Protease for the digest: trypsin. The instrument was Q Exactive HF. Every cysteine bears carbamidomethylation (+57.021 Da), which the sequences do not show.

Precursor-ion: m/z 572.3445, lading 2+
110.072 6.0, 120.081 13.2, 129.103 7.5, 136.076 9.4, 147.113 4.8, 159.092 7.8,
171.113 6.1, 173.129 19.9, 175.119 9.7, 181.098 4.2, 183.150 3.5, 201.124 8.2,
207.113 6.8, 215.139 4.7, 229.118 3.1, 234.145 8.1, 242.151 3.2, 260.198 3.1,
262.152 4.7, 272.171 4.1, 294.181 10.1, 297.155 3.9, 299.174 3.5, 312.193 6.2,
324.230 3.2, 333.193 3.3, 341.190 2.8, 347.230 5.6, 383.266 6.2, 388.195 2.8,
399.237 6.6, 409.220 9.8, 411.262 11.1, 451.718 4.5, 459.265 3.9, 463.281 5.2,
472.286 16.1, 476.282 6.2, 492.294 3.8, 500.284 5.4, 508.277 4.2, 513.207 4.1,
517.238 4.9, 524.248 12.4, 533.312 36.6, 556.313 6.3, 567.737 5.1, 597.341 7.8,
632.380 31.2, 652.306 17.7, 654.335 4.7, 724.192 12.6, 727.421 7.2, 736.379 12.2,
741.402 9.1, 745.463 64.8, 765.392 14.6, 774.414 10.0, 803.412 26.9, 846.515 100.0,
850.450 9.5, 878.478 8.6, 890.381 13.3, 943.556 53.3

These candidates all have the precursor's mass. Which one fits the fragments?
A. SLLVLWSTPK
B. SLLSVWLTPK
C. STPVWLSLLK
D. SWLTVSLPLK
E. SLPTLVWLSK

E
Matched b and y ions by option: 4 for A, 4 for B, 2 for C, 2 for D and 10 for E.

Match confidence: 0.99
Annotated peaks: y1 +K at 147.113 | y2 +S at 234.145 | y3 +L at 347.230 | y4 +W at 533.312 | y5 +V at 632.380 | y6 +L at 745.463 | y7 +T at 846.515 | y8 +P at 943.556 | y8²⁺ at 472.286 | b2 +SL at 201.124 | y1-H2O at 129.103 | y8-H2O²⁺ at 463.281 | a2 at 173.129 | internal TL at 215.139 | internal LPT-H2O at 294.181 | internal LPT at 312.193 | internal LVW at 399.237 | internal PTLV at 411.262 | internal TLVW at 500.284 | internal PTLVW at 597.341 | immonium W at 159.092